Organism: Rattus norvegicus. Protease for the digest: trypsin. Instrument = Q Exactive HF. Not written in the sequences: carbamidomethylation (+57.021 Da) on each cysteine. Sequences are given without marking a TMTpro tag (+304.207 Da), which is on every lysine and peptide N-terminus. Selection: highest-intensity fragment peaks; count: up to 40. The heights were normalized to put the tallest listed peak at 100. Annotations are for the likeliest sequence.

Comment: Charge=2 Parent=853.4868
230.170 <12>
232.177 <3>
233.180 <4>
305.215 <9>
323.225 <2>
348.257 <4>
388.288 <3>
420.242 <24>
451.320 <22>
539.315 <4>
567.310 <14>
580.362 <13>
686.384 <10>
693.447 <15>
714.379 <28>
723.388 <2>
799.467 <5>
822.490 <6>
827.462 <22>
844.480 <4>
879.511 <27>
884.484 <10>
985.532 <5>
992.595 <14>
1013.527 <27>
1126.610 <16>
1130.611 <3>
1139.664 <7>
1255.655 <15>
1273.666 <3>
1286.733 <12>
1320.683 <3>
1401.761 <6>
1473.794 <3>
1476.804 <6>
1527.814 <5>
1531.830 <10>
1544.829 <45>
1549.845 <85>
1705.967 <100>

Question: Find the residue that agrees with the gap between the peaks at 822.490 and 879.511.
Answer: A gap of 57.021 fits glycine (G), residue mass 57.021.

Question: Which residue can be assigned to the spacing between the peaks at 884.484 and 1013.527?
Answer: A gap of 129.043 fits glutamate (E), residue mass 129.043.

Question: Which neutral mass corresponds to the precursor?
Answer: Multiplying (m/z − 1.00728) by 2 gives a neutral mass of 1704.959 Da.

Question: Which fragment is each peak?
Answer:
451.320 → y1
580.362 → y2
693.447 → y3
822.490 → y4
879.511 → y5
992.595 → y6
1139.664 → y7
1286.733 → y8
420.242 → b1
567.310 → b2
714.379 → b3
827.462 → b4
884.484 → b5
1013.527 → b6
1126.610 → b7
1255.655 → b8
539.315 → a2
686.384 → a3
799.467 → a4
985.532 → a6
844.480 → parent-H2O^2
1705.967 → parent
305.215 → tag ion

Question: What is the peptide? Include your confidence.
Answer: DFFLGELEK
Reliability: almost certain

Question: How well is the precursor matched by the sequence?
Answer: Error +0.4 ppm vs. calculated m/z 853.4865.

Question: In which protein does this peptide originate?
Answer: Triple functional domain protein (Trio, F1M0Z1), residues 2029 to 2037.

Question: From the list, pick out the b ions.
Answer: b1, b2, b3, b4, b5, b6, b7 and b8.